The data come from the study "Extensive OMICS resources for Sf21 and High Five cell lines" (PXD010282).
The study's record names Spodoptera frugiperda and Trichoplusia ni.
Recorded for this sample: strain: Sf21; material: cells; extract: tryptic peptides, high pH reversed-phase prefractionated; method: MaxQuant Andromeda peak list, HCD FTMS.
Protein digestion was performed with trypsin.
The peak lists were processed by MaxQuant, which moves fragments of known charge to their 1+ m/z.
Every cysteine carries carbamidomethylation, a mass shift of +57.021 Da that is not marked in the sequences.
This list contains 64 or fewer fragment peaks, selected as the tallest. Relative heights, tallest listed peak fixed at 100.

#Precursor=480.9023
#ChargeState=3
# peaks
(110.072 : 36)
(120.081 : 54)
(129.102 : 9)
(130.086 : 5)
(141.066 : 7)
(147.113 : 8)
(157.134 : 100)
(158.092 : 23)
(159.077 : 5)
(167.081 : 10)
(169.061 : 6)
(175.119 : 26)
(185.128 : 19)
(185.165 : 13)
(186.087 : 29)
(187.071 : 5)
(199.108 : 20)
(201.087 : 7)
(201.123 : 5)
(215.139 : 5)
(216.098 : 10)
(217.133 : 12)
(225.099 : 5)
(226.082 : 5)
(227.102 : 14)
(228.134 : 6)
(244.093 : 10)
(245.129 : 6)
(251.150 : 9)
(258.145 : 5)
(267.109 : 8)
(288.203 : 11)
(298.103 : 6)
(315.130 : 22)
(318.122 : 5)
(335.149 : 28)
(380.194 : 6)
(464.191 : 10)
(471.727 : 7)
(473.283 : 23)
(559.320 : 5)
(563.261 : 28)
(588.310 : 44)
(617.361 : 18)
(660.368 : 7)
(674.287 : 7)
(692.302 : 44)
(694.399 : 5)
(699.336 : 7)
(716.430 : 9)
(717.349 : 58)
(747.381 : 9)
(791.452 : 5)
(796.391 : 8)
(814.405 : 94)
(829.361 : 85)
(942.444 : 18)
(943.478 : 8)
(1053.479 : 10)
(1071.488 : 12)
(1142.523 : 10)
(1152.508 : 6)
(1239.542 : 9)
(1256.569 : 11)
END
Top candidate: ALNAELHEVECR [very strong, 99%]
Modifications: only the fixed ones | Elemental formula: C59H97N19O21S | Share of listed intensity explained: 52% | Bonds covered: 10 of 11 | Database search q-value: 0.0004
Matched peaks:
110.07 immonium H
157.13 a2
158.09 y1-NH3
175.12 y1
185.13 b2
186.09 int. NA
201.09 int. AE
228.13 int. LN
251.15 int. LH
267.11 int. HE
315.13 int. NAE
318.12 y2-NH3
335.15 y2
380.19 int. ELH
464.19 y3
471.73 y7++
563.26 y4
674.29 y5-H2O
692.30 y5
829.36 y6
942.44 y7
1053.48 y8-H2O
1071.49 y8
1142.52 y9
1239.54 y10-NH3
1256.57 y10